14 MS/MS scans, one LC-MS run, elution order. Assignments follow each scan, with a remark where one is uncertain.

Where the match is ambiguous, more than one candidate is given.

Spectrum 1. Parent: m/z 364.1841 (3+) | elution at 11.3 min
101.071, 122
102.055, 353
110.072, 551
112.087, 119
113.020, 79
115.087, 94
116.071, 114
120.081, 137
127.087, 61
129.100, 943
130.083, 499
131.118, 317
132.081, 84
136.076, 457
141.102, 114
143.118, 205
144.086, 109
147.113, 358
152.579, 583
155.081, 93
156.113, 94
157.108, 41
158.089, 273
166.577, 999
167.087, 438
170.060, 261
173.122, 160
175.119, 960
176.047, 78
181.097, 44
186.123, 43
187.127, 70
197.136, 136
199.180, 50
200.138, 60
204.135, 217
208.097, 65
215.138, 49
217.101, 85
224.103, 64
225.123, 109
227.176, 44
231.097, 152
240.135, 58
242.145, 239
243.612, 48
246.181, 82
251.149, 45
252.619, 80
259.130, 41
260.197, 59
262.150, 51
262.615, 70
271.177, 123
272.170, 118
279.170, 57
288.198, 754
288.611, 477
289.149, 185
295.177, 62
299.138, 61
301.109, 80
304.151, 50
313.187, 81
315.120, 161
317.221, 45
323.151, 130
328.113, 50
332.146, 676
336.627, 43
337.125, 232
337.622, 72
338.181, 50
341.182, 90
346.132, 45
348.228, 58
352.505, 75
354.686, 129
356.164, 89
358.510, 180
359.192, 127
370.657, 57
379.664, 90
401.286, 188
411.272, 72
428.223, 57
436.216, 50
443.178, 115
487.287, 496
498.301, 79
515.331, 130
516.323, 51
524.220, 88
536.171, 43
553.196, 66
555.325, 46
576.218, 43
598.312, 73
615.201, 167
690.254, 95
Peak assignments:
- 102.055: imm. E
- 110.072: imm. H
- 112.087: imm. R-NH3
- 157.108: y1-H2O
- 166.577: b2++
- 175.119: y1
- 231.097: b3++
- 271.177: y2-NH3
- 288.198: y2
- 288.611: b4++
- 304.151: a2
- 332.146: b2
- 336.627: b5-H2O++
- 337.125: b5-NH3++
- 358.510: precursor-NH3+++
- 401.286: y3
- 443.178: b3-H2O
- 498.301: y4-NH3
- 515.331: y4
- 553.196: internal H[+57.0215]EDN
- 576.218: b4
- 690.254: b5
What it could be:
1. HH[+57.0215]EDNLLR | very low, 30%
2. [+57.0215]-HHEDNLLR | very low, 25%
3. H[+57.0215]HEDNLLR | very low, 20%
The site of the modification is ambiguous.

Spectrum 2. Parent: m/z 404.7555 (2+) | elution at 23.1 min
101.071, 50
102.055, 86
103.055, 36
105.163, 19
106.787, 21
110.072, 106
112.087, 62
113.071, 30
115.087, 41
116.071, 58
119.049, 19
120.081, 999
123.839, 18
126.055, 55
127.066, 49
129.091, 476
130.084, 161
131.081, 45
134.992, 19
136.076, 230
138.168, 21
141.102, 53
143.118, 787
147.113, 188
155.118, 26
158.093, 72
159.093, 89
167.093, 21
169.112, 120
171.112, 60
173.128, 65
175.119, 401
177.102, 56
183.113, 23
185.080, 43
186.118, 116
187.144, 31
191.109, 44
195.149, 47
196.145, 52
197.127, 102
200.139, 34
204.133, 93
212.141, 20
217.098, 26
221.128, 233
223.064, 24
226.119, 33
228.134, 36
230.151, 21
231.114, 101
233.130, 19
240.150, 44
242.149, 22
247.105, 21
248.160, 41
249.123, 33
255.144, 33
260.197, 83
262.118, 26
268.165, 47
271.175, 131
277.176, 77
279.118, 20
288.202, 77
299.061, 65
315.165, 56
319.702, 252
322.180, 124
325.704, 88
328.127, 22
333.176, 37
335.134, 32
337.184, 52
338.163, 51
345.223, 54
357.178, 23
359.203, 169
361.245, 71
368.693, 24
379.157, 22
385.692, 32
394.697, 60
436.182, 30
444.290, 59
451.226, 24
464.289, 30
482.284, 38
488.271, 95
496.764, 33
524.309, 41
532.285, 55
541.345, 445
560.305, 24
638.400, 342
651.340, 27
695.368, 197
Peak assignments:
- 112.087: imm. R-NH3
- 143.118: a1
- 158.093: y1-NH3
- 171.112: b1
- 175.119: y1
- 268.165: b2
- 271.175: y5++
- 319.702: y6++
- 345.223: y3
- 444.290: y4
- 464.289: b4
- 541.345: y5
- 638.400: y6
What it could be:
1. [+57.0215]-IPPVAVR | medium, 80%

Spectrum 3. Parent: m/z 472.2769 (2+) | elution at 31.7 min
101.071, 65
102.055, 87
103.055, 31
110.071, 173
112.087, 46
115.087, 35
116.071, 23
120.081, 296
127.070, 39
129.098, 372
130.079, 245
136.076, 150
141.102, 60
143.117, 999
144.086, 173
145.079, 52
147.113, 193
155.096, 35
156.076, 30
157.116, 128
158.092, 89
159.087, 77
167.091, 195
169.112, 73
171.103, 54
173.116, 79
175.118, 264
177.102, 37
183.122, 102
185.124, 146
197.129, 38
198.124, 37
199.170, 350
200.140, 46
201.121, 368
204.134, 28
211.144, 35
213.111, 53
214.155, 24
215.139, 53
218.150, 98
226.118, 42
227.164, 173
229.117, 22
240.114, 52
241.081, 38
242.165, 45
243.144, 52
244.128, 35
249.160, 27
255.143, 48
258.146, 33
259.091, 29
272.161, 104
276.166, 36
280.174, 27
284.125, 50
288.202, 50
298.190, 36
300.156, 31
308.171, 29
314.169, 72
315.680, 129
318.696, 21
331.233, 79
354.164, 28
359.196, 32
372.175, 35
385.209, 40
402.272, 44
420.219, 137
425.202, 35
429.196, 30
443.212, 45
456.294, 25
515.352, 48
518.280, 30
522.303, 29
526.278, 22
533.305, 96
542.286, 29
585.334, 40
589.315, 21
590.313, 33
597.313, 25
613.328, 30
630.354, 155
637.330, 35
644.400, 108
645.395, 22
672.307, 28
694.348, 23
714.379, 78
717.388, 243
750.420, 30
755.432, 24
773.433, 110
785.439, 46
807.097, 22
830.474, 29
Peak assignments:
- 102.055: imm. E
- 143.117: a1
- 147.113: y1
- 200.140: y2-H2O
- 201.121: y2-NH3
- 218.150: y2
- 272.161: a2
- 300.156: b2
- 314.169: internal ELA
- 331.233: y3
- 354.164: internal EEL-H2O
- 372.175: internal EEL
- 402.272: y4
- 429.196: b3
- 443.212: internal EELA
- 515.352: y5
- 542.286: b4
- 613.328: b5
- 644.400: y6
- 755.432: y7-H2O
- 773.433: y7
What it could be:
1. [+57.0215]-IEELALAK | medium, 75%

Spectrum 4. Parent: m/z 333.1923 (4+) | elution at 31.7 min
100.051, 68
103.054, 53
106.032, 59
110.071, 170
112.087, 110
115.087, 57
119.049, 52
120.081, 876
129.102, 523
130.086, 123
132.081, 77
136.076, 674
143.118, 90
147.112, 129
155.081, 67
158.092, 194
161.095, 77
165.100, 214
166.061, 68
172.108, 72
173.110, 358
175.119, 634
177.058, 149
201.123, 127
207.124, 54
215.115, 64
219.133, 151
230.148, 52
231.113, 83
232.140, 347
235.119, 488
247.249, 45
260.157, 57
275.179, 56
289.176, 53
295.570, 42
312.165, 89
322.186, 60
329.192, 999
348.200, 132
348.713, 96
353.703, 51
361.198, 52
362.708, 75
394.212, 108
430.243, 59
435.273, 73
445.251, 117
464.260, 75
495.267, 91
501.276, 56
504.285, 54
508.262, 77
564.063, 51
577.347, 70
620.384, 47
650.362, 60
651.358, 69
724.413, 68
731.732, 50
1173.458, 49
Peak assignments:
- 110.071: imm. H
- 112.087: imm. R-NH3
- 120.081: imm. F
- 136.076: imm. Y
- 155.081: internal PG
- 158.092: y1-NH3
- 165.100: y3++
- 175.119: y1
- 207.124: internal PH-CO
- 215.115: y2-NH3
- 230.148: b2
- 232.140: y2
- 235.119: internal PH
- 289.176: b5++
- 312.165: y3-NH3
- 329.192: y3
- 348.200: internal PHL
- 353.703: b6-H2O++
- 362.708: b6++
- 464.260: b4
- 495.267: internal PHLF
- 577.347: b5
- 724.413: b6
What it could be:
1. TKPHLFYIPGR as its M+1 isotope | high, 98%
Backbone bonds with an ion: 7 of 10
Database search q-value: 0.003
Order not shown by the fragments: T1-K2, P3-H4, Y7-I8

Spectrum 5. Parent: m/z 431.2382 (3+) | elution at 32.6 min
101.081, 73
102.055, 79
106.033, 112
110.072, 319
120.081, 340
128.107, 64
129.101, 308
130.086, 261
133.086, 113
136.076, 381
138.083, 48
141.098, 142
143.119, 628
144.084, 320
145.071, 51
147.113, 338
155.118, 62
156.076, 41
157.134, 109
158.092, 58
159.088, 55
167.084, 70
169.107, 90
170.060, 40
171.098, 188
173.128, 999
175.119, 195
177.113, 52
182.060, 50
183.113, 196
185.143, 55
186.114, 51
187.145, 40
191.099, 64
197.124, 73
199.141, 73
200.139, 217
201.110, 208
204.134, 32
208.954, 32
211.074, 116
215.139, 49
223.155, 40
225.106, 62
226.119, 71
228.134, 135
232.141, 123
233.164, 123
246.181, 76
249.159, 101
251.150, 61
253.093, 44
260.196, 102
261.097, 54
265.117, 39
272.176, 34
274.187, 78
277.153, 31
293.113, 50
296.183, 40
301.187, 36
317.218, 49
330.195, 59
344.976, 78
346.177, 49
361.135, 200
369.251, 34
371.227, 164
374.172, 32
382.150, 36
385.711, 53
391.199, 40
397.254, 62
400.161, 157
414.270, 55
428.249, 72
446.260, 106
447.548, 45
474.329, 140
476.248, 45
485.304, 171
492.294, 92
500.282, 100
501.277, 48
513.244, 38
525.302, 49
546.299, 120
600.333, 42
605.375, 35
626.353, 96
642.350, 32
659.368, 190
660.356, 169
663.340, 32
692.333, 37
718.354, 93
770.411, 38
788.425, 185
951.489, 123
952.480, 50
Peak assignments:
- 102.055: imm. E
- 136.076: imm. Y
- 158.092: y1-NH3
- 175.119: y1
- 200.139: a2
- 228.134: b2
- 232.141: y2
- 330.195: y5++
- 385.711: y6-H2O++
- 476.248: y7++
- 546.299: y4
- 642.350: y5-NH3
- 770.411: y6-H2O
- 788.425: y6
- 951.489: y7
What it could be:
1. LNLYELKE[+57.0215]GR | low, 45%
2. LNLYELK[+57.0215]EGR | very low, 30%
The site of the modification is ambiguous.

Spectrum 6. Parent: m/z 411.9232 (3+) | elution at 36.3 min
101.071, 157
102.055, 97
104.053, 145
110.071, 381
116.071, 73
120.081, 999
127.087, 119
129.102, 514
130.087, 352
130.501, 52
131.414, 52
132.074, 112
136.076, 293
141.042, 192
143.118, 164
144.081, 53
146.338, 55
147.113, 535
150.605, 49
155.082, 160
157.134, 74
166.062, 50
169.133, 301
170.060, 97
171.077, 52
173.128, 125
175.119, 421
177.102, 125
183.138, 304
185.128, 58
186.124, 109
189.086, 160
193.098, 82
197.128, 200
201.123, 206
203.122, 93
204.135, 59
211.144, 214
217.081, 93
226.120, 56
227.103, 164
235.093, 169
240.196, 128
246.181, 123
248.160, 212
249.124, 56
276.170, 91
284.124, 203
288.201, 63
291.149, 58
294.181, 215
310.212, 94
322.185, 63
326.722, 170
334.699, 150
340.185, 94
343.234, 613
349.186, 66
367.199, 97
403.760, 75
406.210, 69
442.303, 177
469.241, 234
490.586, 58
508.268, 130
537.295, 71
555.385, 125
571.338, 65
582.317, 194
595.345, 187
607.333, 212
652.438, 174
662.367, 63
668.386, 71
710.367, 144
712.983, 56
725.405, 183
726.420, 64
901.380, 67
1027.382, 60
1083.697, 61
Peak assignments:
- 102.055: imm. E
- 129.102: y1-H2O
- 130.087: y1-NH3
- 147.113: y1
- 186.124: b1
- 226.120: b2-NH3
- 246.181: y2
- 284.124: internal GPE
- 310.212: internal PLV
- 322.185: b3-H2O
- 326.722: y6++
- 340.185: internal PEL
- 343.234: y3
- 442.303: y4
- 469.241: b4
- 555.385: y5
- 652.438: y6
What it could be:
1. [+57.0215]-KGPELPLVPVK | medium, 65%
2. K[+57.0215]GPELPLVPVK | very low, 5%
The site of the modification is ambiguous.

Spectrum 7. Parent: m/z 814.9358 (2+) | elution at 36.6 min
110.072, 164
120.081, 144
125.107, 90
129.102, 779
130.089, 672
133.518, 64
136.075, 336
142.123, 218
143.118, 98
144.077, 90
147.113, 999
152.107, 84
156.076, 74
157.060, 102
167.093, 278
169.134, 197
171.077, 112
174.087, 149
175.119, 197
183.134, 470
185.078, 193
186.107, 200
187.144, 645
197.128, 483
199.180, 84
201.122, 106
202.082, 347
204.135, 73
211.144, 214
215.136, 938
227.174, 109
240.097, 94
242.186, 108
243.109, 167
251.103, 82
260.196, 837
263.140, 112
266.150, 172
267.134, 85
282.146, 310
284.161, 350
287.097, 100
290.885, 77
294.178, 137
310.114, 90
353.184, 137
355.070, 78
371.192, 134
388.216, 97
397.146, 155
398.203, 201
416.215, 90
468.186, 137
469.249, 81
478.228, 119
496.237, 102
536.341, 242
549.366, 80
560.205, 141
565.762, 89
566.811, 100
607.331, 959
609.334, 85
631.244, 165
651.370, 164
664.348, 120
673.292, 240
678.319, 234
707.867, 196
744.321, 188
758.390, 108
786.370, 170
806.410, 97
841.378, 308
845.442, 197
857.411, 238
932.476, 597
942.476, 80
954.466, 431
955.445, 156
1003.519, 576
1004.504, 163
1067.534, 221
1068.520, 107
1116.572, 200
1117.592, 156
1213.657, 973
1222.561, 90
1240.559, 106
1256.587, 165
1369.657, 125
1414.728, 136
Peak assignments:
- 110.072: imm. H
- 129.102: y1-H2O
- 130.089: y1-NH3
- 136.075: imm. Y
- 147.113: y1
- 174.087: internal SN-CO
- 187.144: a2
- 197.128: b2-H2O
- 199.180: internal IL-CO
- 202.082: internal SN
- 211.144: internal PL
- 215.136: b2
- 227.174: internal IL
- 242.186: y2-H2O
- 260.196: y2
- 284.161: b3-H2O
- 310.114: internal H[+57.0215]D
- 388.216: a4
- 397.146: internal SH[+57.0215]D
- 398.203: b4-H2O
- 416.215: b4
- 496.237: b5-NH3
- 536.341: y4
- 560.205: internal SH[+57.0215]DY
- 607.331: y10++
- 651.370: y5
- 664.348: y11++
- 678.319: internal PLASH[+57.0215]D
- 707.867: y12++
- 758.390: y13++
- 806.410: precursor-NH3++
- 845.442: y6
- 932.476: y7
- 1003.519: y8
- 1213.657: y10
- 1256.587: b11
- 1369.657: b12
- 1414.728: y12
What it could be:
1. LTSNPLASH[+57.0215]DYILK | medium, 75%

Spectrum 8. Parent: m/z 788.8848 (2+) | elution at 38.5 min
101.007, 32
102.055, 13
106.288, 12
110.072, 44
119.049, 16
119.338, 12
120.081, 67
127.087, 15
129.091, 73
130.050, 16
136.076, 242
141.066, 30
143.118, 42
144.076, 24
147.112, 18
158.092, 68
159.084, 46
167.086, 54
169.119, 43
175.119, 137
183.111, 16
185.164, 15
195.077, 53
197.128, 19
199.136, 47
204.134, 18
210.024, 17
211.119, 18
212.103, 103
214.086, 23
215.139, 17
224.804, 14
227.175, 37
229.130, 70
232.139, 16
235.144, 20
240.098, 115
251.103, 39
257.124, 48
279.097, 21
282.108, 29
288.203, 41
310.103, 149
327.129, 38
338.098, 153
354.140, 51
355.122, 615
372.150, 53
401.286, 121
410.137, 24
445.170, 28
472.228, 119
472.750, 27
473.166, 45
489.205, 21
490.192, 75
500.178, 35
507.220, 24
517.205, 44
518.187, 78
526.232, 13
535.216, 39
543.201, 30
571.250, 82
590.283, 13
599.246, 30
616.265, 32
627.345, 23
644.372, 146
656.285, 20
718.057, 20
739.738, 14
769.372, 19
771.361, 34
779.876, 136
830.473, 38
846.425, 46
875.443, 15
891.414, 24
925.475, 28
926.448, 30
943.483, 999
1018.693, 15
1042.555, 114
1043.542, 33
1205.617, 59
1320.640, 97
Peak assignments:
- 136.076: imm. Y
- 158.092: a1
- 175.119: y1
- 197.128: internal VP
- 227.175: internal LL
- 229.130: a2
- 240.098: b2-NH3
- 251.103: internal DY-CO
- 257.124: b2
- 279.097: internal DY
- 288.203: y2
- 354.140: b3-H2O
- 355.122: b3-NH3
- 372.150: b3
- 401.286: y3
- 507.220: a4
- 517.205: b4-H2O
- 518.187: b4-NH3
- 535.216: b4
- 543.201: internal PSDQD
- 627.345: y5-NH3
- 644.372: y5
- 656.285: internal PSDQDL
- 779.876: precursor-H2O++
- 846.425: y7
- 925.475: y8-H2O
- 926.448: y8-NH3
- 943.483: y8
- 1042.555: y9
- 1205.617: y10
- 1320.640: y11
What it could be:
1. [+57.0215]-QADYVPSDQDLLR | very low, 35%

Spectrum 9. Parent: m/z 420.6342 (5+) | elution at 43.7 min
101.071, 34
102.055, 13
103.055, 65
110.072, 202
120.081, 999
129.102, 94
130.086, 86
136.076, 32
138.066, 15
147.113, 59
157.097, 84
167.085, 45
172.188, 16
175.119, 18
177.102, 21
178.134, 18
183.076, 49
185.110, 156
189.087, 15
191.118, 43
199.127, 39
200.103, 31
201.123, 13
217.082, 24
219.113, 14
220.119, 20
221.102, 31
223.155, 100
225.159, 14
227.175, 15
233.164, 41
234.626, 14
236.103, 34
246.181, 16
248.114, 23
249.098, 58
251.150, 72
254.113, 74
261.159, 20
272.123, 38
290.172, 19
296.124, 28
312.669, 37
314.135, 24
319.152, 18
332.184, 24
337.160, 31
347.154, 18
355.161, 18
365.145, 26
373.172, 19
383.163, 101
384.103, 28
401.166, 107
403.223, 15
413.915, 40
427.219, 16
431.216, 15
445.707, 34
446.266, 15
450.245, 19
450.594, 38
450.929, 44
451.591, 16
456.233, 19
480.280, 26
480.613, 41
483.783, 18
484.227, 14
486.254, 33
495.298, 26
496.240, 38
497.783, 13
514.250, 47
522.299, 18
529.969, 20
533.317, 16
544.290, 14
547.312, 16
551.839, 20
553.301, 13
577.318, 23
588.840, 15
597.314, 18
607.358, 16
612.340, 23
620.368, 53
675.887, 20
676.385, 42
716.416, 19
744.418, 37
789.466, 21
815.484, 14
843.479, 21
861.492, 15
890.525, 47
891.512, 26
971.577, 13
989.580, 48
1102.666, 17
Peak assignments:
- 101.071: imm. Q
- 102.055: imm. E
- 110.072: imm. H
- 120.081: imm. F
- 129.102: y1-H2O
- 130.086: y1-NH3
- 147.113: y1
- 157.097: a2
- 189.087: internal SE-CO
- 191.118: internal FA-CO
- 200.103: internal AQ
- 201.123: internal VT
- 217.082: internal SE
- 219.113: internal FA
- 223.155: internal HI-CO
- 233.164: internal LF-CO
- 246.181: y2
- 251.150: internal HI
- 254.113: b3-H2O
- 261.159: internal LF
- 272.123: b3
- 296.124: internal PSE-H2O
- 314.135: internal PSE
- 337.160: internal AQH
- 373.172: a4
- 401.166: b4
- 413.915: y10+++
- 427.219: internal PSEL
- 431.216: internal VH[+57.0215]H
- 450.245: internal AQHI
- 480.280: y12+++
- 480.613: y12+++ 13C
- 484.227: internal FAQH
- 486.254: a5
- 495.298: y8++
- 496.240: b5-H2O
- 514.250: b5
- 551.839: y9++
- 577.318: y4
- 620.368: y10++
- 675.887: y11-NH3++
- 676.385: y5
- 789.466: y6
- 890.525: y7
- 971.577: y8-H2O
- 989.580: y8
- 1102.666: y9
What it could be:
1. SPSELFAQHIVTIVH[+57.0215]HVK | very low, 35%
2. SPSELFAQHIVTIVHH[+57.0215]VK | very low, 35%
The site of the modification is ambiguous.

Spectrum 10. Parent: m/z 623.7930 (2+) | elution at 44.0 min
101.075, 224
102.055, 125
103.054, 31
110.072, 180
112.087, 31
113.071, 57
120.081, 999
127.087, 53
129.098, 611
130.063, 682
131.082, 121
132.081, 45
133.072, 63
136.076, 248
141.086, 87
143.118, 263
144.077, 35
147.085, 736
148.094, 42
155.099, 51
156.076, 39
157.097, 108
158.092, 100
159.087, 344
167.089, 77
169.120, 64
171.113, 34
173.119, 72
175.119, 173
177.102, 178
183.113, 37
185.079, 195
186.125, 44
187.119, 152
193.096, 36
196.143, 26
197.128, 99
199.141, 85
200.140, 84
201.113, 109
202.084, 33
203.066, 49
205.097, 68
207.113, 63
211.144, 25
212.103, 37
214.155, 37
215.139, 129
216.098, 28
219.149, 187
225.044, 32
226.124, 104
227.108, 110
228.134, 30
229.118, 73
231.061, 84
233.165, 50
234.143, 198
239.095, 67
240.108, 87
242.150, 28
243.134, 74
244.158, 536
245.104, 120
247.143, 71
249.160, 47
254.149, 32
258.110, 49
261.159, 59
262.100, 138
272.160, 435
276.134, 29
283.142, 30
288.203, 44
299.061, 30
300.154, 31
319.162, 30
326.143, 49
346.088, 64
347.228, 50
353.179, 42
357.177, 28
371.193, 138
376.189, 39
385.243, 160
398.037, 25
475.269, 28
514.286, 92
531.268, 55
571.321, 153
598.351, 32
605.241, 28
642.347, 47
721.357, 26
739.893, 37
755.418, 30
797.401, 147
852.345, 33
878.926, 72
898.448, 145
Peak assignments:
- 102.055: imm. E
- 131.082: a1
- 254.149: b2-H2O
- 262.100: y2
- 272.160: b2
- 385.243: b3
- 514.286: b4
- 605.241: y5
- 642.347: b5
- 755.418: b6
What it could be:
1. [+57.0215]-TLLEQLDDDQ | very low, 25%

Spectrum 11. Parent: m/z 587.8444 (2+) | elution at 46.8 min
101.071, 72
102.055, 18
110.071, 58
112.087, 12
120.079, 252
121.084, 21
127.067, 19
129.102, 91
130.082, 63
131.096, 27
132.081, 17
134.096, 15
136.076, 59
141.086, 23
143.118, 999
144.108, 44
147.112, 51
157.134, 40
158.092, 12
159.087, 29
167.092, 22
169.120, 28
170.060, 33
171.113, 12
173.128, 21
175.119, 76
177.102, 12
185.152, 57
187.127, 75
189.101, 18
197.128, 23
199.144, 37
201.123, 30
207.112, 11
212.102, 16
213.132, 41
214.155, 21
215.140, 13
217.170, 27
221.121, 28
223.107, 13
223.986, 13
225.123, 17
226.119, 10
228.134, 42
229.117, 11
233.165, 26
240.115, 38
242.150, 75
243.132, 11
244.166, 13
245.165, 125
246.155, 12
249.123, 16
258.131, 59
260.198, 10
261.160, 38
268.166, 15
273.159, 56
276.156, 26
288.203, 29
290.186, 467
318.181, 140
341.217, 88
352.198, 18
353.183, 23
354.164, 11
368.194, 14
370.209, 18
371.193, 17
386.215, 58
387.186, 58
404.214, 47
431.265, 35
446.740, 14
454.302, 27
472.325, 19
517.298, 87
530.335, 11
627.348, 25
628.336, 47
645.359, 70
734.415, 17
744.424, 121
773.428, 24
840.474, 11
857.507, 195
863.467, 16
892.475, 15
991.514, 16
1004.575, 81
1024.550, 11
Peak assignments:
- 101.071: imm. Q
- 102.055: imm. E
- 120.079: imm. F
- 129.102: y1-H2O
- 143.118: a1
- 147.112: y1
- 171.113: b1
- 214.155: internal QL-CO
- 228.134: internal VQ
- 233.165: internal FL-CO
- 242.150: internal QL
- 261.160: internal FL
- 276.156: y2
- 290.186: a2
- 318.181: b2
- 341.217: internal LVQ
- 353.183: internal LQE-H2O
- 370.209: internal QLQ
- 371.193: internal LQE
- 387.186: y3-NH3
- 404.214: y3
- 431.265: b3
- 454.302: internal LVQL
- 517.298: y4
- 530.335: b4
- 627.348: y5-H2O
- 628.336: y5-NH3
- 645.359: y5
- 744.424: y6
- 857.507: y7
- 1004.575: y8
What it could be:
1. [+57.0215]-LFLVQLQEK | fairly high, 85%
Mass error: -1.3 ppm
Backbone bonds with an ion: 8 of 8
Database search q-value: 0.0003
Order not shown by the fragments: none

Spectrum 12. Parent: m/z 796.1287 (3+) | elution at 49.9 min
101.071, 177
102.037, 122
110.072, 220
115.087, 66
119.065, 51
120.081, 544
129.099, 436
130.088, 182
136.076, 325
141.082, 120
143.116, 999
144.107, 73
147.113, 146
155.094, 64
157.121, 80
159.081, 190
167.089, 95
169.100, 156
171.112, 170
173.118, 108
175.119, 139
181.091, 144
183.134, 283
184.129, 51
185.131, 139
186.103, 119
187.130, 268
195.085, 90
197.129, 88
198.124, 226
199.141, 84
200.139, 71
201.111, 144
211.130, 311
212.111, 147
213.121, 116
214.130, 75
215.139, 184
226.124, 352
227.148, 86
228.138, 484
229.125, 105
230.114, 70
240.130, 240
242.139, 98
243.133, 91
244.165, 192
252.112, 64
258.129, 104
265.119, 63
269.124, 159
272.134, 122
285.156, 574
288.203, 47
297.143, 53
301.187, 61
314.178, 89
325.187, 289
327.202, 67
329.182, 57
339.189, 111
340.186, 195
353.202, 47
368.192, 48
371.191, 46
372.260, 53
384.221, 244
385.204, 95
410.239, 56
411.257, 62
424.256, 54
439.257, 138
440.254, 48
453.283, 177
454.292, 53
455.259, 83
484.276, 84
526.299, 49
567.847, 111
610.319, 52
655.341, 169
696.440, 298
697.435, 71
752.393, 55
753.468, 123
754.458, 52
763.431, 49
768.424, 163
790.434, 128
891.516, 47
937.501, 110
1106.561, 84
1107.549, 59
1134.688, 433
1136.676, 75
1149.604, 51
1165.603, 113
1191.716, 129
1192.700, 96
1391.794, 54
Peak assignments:
- 101.071: imm. Q
- 130.088: y1-NH3
- 143.116: a1
- 147.113: y1
- 171.112: b1
- 244.165: y2
- 285.156: b2
- 325.187: internal VPQ
- 340.186: internal PLE
- 371.191: internal VAAE
- 372.260: y3
- 384.221: b3
- 411.257: internal TVPL
- 424.256: internal VPQV
- 439.257: internal VPLE
- 453.283: internal PQVK
- 455.259: b4
- 526.299: b5
- 567.847: y10++
- 655.341: b6
- 696.440: y6
- 768.424: b7
- 1134.688: y10
What it could be:
1. [+57.0215]-LNVAAELVQGTVPLEVPQVKPK | fairly high, 90%
Mass error: +0.5 ppm
Backbone bonds with an ion: 12 of 21
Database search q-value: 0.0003
Order not shown by the fragments: V8-V12, P13-V16, P17-V19

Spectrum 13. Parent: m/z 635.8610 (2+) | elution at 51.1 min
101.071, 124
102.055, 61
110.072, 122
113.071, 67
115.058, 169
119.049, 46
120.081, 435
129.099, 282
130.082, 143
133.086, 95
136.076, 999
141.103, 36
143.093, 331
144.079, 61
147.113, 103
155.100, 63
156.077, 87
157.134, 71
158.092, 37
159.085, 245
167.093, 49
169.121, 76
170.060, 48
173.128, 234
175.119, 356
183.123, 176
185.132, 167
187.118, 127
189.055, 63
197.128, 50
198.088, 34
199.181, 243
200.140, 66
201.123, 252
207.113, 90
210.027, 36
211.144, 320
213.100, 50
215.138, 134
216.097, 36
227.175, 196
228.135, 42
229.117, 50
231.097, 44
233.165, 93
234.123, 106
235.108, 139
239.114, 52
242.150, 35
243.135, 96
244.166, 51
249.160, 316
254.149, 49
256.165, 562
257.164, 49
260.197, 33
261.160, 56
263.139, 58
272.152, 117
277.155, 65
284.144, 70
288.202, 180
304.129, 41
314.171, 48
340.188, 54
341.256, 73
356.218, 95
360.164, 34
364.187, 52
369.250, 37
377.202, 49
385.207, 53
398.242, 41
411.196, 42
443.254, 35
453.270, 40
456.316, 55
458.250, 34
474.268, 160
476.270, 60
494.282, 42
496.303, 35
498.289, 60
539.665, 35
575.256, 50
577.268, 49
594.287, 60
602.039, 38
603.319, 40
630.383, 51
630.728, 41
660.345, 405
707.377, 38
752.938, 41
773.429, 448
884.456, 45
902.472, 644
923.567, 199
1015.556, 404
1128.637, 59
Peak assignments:
- 102.055: imm. E
- 158.092: y1-NH3
- 175.119: y1
- 256.165: b3
- 288.202: y2
- 341.256: a4
- 356.218: internal LLE
- 369.250: b4
- 474.268: y3
- 498.289: b5
- 660.345: y4
- 773.429: y5
- 884.456: y6-H2O
- 902.472: y6
- 1015.556: y7
- 1128.637: y8
What it could be:
1. AALLELWE[+57.0215]LR | fairly high, 90%
Mass error: -0.5 ppm
Backbone bonds with an ion: 8 of 9
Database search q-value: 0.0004
Order not shown by the fragments: none

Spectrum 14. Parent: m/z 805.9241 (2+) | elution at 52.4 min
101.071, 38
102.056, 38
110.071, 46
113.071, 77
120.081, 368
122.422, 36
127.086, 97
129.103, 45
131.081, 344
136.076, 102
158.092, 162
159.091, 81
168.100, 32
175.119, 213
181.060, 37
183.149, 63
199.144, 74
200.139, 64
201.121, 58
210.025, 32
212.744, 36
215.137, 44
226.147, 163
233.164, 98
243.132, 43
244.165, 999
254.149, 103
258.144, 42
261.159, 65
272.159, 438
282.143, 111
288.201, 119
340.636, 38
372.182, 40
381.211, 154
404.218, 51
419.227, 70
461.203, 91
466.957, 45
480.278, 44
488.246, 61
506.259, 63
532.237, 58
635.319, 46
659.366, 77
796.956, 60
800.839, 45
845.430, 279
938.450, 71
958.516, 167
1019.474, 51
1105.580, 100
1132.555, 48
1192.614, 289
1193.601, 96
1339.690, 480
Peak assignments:
- 102.056: imm. E
- 120.081: imm. F
- 131.081: a1
- 158.092: y1-NH3
- 175.119: y1
- 215.137: internal EI-CO
- 233.164: internal LF-CO
- 243.132: internal EI
- 244.165: a2
- 254.149: b2-H2O
- 261.159: internal LF
- 272.159: b2
- 288.201: y2
- 419.227: b3
- 488.246: b4-H2O
- 506.259: b4
- 635.319: b5-H2O
- 659.366: y5
- 845.430: y7
- 958.516: y8
- 1105.580: y9
- 1192.614: y10
- 1339.690: y11
What it could be:
1. [+57.0215]-TLFSFLGEIEELR | low, 50%

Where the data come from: The biological source of the sample is Homo sapiens. The sample: strain: U2OS; material: cells; genotype: stable expression of 3xFlag-tagged C3orf33; treatment: anti-Flag affinity purification; medium: DMEM high glucose with 10% FBS; extract: anti-Flag bead eluate (3xFlag peptide competition). Digestion enzyme: trypsin. The data come from Q Exactive.